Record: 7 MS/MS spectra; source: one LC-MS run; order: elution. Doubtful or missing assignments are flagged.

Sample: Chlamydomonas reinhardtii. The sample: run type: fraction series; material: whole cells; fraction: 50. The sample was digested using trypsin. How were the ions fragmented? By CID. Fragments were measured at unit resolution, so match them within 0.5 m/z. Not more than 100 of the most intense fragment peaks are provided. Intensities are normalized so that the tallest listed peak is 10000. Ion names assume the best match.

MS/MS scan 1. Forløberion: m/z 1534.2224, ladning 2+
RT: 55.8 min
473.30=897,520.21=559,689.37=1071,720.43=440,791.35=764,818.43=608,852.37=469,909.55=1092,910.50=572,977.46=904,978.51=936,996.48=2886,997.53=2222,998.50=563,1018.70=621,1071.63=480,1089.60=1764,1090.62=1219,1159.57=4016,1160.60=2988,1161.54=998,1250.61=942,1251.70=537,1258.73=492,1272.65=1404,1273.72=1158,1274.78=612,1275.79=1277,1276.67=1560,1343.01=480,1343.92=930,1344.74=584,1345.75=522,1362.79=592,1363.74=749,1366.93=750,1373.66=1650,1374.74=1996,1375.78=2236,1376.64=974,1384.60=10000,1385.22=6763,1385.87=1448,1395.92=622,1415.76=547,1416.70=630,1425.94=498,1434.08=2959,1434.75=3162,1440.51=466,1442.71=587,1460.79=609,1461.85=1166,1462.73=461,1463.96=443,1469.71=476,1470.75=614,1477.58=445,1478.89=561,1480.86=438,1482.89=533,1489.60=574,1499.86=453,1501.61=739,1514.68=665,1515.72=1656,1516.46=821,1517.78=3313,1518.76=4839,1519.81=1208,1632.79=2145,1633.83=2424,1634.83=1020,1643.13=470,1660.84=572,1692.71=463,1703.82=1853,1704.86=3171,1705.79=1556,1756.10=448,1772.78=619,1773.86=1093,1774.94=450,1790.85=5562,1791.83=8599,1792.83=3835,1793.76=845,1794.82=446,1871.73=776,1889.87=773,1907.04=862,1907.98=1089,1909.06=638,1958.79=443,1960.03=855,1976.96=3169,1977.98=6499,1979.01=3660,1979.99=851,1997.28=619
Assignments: y4 (473.30), y6 +TD (689.37), y8 +GY (909.55), y9 +S (996.48), y10 +Y (1159.57), y11 +L (1272.65), y12 +T (1373.66), y13 +S (1460.79), y14 +G (1517.78), y15 +D (1632.79), y16 +A (1703.82), y17 +S (1790.85), y18 +W (1976.96), y25 2+ (1384.60), b7 (818.43), b10 +SLA (1089.60), b11 +W (1275.79), b12 +S (1362.79), b16 (1692.71), b18 +TL (1907.04), y9-H2O (978.51), y13-H2O (1442.71), y14-H2O (1499.86), y17-H2O (1772.78), y17-NH3 (1773.86), b10-H2O (1071.63), b11-NH3 (1258.73), b13-H2O (1415.76), b13-NH3 (1416.70), b18-NH3 (1889.87), y8 iso1 (910.50), y9 iso1 (997.53), b10 iso1 (1090.62), y10 iso1 (1160.60), y11 iso1 (1273.72), y15 iso1 (1633.83), y17-NH3 iso1 (1774.94), b18 iso1 (1907.98)
Assignment: AQVPYC(+57.02)VSLAWSADGSTLYSGYTDGQIR as its M+2 isotope [0.99]
Share of listed intensity explained: 43% | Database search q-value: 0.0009

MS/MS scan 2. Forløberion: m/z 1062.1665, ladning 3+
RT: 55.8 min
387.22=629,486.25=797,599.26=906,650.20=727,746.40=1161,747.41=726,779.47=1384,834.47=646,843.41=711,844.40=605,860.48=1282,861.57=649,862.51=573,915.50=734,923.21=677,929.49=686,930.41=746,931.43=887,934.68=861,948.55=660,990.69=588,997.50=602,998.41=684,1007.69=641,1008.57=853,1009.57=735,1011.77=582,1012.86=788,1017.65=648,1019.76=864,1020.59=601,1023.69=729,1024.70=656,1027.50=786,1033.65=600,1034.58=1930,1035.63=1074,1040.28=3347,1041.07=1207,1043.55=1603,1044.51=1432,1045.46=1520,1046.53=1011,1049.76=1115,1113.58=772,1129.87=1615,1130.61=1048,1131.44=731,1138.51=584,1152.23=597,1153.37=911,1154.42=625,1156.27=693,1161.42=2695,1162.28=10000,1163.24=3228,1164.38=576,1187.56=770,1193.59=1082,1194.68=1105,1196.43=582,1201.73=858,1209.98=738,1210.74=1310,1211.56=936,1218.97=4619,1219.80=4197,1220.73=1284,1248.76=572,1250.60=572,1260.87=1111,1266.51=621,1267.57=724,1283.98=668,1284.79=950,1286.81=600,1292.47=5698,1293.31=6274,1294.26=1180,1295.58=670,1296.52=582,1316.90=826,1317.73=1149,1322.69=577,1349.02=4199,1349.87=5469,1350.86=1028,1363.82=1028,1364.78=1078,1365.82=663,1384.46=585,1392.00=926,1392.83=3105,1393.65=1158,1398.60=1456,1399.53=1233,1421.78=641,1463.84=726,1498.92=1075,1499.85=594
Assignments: y10 (1194.68), y12 +GI (1364.78), y13 +V (1463.84), y20 2+ (1113.58), y21 2+ +P (1162.28), y22 2+ +N (1218.97), y23 2+ +F (1292.47), y24 2+ +L (1349.02), y25 2+ +V (1398.60), y27 3+ +PE (1008.57), b3 +C(+57.02)PE (387.22), b4 +V (486.25), b5 +L (599.26), b6 +F (746.40), b7-NH3 (843.41), a9 (1043.55), b7 or b15 2+ (860.48), b6 iso1 (747.41), y12 iso1 (1365.82)
Assignment: C(+57.02)PEVLFNPNM(+15.99)IGMEAVGIHDTTFN(+0.98)SIMK as its M+2 isotope [0.20] / C(+57.02)PEVLFNPN(+0.98)M(+15.99)IGMEAVGIHDTTFNSIMK as its M+2 isotope [0.15] / C(+57.02)PEVLFN(+0.98)PNM(+15.99)IGMEAVGIHDTTFNSIMK as its M+2 isotope [0.10] / C(+57.02)PEVLFNPNMIGM(+15.99)EAVGIHDTTFNSIMK as its M+3 isotope [0.05]

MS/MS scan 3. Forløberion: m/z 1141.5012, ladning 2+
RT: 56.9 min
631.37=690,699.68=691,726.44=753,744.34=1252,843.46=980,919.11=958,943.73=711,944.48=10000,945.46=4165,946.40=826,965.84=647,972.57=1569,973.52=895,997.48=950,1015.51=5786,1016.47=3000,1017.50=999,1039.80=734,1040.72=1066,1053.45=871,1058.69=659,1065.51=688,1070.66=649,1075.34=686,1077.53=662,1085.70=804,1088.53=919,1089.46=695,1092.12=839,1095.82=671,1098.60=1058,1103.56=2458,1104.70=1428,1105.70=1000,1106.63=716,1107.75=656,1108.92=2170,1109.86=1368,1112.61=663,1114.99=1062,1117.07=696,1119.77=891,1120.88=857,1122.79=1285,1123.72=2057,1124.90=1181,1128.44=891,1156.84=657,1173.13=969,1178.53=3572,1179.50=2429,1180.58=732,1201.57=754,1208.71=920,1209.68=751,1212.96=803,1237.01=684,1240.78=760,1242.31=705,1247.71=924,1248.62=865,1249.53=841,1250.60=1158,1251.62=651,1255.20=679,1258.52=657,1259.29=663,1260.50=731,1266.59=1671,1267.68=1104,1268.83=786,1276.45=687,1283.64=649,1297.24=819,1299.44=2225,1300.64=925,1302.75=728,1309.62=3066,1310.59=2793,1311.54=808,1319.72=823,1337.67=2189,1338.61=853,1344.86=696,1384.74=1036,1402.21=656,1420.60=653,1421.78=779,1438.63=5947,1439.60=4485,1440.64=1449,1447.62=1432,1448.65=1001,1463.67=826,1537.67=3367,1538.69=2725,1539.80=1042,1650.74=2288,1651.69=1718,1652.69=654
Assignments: y7 (944.48), y8 +A (1015.51), y9 +Y (1178.53), y10 +M (1309.62), y11 +E (1438.63), y12 +V (1537.67), y13 +L (1650.74), y14 2+ +W (919.11), b5 (631.37), b6 +L (744.34), b7 +V (843.46), b8 +E (972.57), b9 +M (1103.56), b10 +Y (1266.59), b11 +A (1337.67), y8-H2O (997.48), y11-H2O (1420.60), b6-H2O (726.44), b11-H2O (1319.72), y7 iso1 (945.46), b8 iso1 (973.52), y8 iso1 (1016.47), b9 iso1 (1104.70), y9 iso1 (1179.50), b10 iso1 (1267.68), y10 iso1 (1310.59), b11 iso1 (1338.61), y11 iso1 (1439.60), y12 iso1 (1538.69), y13 iso1 (1651.69)
Assignment: SDELWLVEMYAPWC(+57.02)GHC(+57.02)K as its M+1 isotope [0.99]
Share of listed intensity explained: 54% | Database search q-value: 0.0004

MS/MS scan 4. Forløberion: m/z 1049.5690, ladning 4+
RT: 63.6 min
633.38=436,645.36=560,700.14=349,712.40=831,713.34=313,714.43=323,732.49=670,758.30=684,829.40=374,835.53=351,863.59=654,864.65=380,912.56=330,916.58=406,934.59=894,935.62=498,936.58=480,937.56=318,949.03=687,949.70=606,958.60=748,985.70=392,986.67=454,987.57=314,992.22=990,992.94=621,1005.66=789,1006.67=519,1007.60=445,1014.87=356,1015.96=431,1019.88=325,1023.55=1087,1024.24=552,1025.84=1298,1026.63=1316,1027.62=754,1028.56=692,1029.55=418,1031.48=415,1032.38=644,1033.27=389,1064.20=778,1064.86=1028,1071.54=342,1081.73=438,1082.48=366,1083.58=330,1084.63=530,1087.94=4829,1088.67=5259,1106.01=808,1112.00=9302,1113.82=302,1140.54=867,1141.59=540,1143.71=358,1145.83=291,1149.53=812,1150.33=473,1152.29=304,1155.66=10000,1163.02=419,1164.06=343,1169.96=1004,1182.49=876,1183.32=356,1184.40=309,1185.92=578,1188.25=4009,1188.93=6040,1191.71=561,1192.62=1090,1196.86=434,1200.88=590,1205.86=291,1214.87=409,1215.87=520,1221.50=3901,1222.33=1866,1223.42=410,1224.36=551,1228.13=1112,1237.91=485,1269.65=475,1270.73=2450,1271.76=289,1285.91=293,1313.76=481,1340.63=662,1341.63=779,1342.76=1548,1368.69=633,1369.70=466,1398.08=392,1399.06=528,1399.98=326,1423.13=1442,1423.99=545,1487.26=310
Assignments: y10 (1149.53), y25 2+ (1423.13), y26 3+ +E (992.22), y27 3+ +T (1025.84), y29 3+ +AD (1087.94), b6 (633.38), b9 +VMA (934.59), b12 +ADT (1221.50), b22 2+ (1188.93), y20 2+ or b21 2+ (1140.54), b9 iso1 (935.62), y10 iso1 (1150.33), b12 iso1 (1222.33)
Assignment: GISEFVVMAADTEPIEILLHLPLLAEDKNVPYVFVPSK as its M+1 isotope [0.70]

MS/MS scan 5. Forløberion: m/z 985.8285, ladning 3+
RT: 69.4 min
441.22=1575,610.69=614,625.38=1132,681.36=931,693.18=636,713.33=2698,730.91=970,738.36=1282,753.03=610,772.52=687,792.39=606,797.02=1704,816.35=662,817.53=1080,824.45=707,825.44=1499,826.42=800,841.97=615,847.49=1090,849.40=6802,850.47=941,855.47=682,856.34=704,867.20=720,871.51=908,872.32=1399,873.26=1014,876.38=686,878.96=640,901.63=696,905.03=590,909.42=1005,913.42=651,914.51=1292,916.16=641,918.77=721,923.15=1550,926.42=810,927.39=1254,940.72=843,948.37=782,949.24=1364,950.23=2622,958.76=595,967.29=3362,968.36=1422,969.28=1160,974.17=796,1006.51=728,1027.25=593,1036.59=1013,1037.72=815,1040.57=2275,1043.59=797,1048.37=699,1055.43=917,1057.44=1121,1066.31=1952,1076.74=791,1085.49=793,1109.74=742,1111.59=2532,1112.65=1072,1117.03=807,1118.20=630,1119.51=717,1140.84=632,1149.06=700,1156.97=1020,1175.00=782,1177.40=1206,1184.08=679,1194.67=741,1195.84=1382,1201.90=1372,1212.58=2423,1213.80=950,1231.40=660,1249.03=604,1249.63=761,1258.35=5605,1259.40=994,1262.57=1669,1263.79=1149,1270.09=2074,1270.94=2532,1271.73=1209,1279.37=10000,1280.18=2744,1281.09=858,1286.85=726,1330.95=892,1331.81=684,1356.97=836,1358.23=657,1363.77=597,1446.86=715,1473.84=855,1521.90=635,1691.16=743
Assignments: y3 +YCR (441.22), y5 +AI (625.38), y6 +L (738.36), y7 +S (825.44), y8 +T (926.42), y9 +N (1040.57), y10 +A (1111.59), y11 +T (1212.58), y14 +GGF (1473.84), y23 2+ (1279.37), b16 2+ (872.32), b17 2+ +T (923.15), b20 2+ +ANT (1066.31), b21 2+ +S (1109.74), b23 2+ +LA (1201.90), b24 2+ +I (1258.35), y8-NH3 (909.42), y11-H2O (1194.67), b12-H2O (1363.77), b19-H2O 2+ (1006.51), y7 iso1 (826.42), y10 iso1 (1112.65)
Assignment: ELGVPIIMHDYLTGGFTANTSLAIYCR [0.99]
Error: -1.1 ppm | Share of listed intensity explained: 33%

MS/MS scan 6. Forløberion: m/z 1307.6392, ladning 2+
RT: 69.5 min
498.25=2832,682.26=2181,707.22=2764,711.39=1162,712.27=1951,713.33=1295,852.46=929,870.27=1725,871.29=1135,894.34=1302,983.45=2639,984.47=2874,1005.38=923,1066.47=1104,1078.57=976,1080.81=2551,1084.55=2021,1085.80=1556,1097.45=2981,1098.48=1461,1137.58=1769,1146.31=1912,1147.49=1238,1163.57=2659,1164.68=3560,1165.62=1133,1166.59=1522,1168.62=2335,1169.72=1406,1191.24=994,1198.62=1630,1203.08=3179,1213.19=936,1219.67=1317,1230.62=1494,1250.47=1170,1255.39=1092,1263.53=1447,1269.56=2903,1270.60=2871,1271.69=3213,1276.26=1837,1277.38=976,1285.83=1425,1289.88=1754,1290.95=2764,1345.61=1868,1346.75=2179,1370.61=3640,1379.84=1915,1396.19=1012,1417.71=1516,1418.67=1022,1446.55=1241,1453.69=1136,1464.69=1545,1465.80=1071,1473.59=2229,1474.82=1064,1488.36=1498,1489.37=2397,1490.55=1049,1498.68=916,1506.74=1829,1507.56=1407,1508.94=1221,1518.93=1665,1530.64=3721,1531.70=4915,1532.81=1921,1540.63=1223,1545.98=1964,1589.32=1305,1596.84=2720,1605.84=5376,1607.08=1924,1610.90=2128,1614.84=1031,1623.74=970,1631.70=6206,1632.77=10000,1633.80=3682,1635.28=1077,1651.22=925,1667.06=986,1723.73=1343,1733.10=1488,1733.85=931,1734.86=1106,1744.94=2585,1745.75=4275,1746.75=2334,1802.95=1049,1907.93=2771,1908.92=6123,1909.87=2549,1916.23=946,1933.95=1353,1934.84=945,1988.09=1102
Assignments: y3 +YC(+57.02)R (498.25), y5 +AI (682.26), y9 (1097.45), y10 +A (1168.62), y11 +T (1269.56), y13 +GF (1473.59), y14 +G (1530.64), y15 +T (1631.70), y16 +L (1744.94), y17 +Y (1907.93), b6 (707.22), b7 +Y (870.27), b9 +LT (1084.55), b11 +GG (1198.62), b12 +F (1345.61), b9-H2O (1066.47), y8 or b8 (983.45), b7 iso1 (871.29), y9 iso1 (1098.48), y10 iso1 (1169.72), y11 iso1 (1270.60)
Assignment: PIIMHDYLTGGFTANTSLAIYC(+57.02)R [0.99]
Error: -3.1 ppm | Share of listed intensity explained: 26% | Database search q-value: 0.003 | Specificity: one end was not made by the enzyme

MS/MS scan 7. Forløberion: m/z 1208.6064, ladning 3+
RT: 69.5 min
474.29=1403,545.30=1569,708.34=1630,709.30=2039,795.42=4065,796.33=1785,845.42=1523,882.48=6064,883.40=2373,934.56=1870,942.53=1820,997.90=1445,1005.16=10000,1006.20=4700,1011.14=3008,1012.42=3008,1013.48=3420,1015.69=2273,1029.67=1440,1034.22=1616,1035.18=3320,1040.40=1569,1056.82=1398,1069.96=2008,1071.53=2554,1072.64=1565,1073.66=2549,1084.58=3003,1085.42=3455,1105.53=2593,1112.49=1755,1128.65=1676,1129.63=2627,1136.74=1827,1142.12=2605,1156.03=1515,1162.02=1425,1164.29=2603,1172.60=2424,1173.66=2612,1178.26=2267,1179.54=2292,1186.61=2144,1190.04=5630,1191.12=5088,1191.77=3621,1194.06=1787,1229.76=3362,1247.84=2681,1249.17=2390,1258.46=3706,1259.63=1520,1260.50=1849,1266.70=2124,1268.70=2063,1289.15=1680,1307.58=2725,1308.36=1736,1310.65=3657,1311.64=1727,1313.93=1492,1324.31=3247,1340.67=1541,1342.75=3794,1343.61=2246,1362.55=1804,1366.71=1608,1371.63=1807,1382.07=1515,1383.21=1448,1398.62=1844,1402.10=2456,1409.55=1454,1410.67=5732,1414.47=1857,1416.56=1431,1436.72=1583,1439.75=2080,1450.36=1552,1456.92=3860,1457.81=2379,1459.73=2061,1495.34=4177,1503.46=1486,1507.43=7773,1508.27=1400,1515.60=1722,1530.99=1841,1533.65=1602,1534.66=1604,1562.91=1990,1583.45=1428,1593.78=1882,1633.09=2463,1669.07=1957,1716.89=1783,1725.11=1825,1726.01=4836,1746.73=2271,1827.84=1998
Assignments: y4 (474.29), y5 +A (545.30), y6 +Y (708.34), y7 +S (795.42), y8 +S (882.48), y9 +M (1013.48), y10 +D (1128.65), y11 +T (1229.76), y12 +L (1342.75), y18 2+ (1034.22), y23 2+ (1324.31), b18 2+ (1035.18), b19 2+ +V (1084.58), b29 2+ (1633.09), b31 2+ +AL (1725.11), b27-H2O 2+ (1530.99), y7 iso1 (796.33), y8 iso1 (883.40), y12 iso1 (1343.61)
Assignment: IALTTAEYLAYEC(+57.02)GYHVLVILTDMSSYADALR as its M+1 isotope [0.90]
Share of listed intensity explained: 20% | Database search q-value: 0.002